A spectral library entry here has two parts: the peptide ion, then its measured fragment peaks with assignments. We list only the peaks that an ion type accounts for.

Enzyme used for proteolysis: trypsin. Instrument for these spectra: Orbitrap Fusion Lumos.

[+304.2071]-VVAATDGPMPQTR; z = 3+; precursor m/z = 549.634
155.081 8 GP internal
175.119 7 y1
226.118 9 PQ internal
251.142 8 y4²⁺
270.108 5 DGP internal
305.214 6 cleaved tag
376.288 10 a1
404.229 6 y3
404.283 38 b1
475.356 5 a2
484.251 17 y4-NH3
501.277 100 y4
503.352 56 b2
574.388 74 b3
632.318 17 y5
645.425 36 b4
729.370 40 y6
746.474 4 b5
786.391 48 y7
861.501 6 b6
883.411 6 y8-H2O
901.418 14 y8
918.523 11 b7
1002.467 6 y9
Match confidence: 0.99